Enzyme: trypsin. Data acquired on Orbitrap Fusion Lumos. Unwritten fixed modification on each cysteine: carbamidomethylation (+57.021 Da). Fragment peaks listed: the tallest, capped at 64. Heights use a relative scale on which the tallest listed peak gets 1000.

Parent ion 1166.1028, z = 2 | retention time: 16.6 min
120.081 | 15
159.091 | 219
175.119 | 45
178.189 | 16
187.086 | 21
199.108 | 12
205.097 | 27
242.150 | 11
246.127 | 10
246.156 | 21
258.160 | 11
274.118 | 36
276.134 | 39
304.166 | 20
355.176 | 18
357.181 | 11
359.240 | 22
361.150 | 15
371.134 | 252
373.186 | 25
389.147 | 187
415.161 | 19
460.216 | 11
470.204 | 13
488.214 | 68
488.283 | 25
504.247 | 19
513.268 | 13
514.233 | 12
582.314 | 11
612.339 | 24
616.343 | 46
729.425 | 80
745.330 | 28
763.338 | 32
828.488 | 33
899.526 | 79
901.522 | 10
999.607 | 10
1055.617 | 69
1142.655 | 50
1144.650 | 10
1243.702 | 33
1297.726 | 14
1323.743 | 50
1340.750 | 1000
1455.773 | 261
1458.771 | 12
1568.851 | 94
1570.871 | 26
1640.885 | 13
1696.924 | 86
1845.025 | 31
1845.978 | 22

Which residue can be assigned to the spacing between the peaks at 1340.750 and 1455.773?
The separation is 115.023, consistent with aspartate (D) at residue mass 115.027.

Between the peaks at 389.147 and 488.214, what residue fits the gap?
The separation is 99.067, consistent with valine (V) at residue mass 99.068.

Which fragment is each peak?
175.119 = y(1) +R, 246.156 = y(2) +A, 359.240 = y(3) +I, 488.283 = y(4) +E, 616.343 = y(5) +Q, 729.425 = y(6) +L, 828.488 = y(7) +V, 899.526 = y(8) +A, 1055.617 = y(10) +GV, 1142.655 = y(11) +S, 1243.702 = y(12) +T, 1340.750 = y(13) +P, 1455.773 = y(14) +D, 1568.851 = y(15) +I, 1696.924 = y(17) +GA, 389.147 = b(3) +DSW, 488.214 = b(4) +V, 763.338 = b(7) +FGA, 1323.743 = y(13)-NH3, 371.134 = b(3)-H2O, 470.204 = b(4)-H2O, 745.330 = b(7)-H2O, 361.150 = a(3), 460.216 = a(4), 199.108 = int(PT), 205.097 = int(FG), 242.150 = int(LQ), 274.118 = int(SW), 276.134 = int(FGA), 304.166 = int(VFG), 355.176 = int(SWV-H2O), 373.186 = int(SWV), 513.268 = int(PTSGVA), 120.081 = imm F, 159.091 = imm W

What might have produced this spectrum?
DSWVFGAIDPTSGVAVLQEIAR
How sure: confident, 99%

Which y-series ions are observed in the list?
y1, y2, y3, y4, y5, y6, y7, y8, y10, y11, y12, y13, y14, y15 and y17.

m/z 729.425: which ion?
The m/z 729.425 peak is y(6), meaning the last 6 residues (LQEIAR), charge 1+.

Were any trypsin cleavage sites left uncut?
Zero missed sites.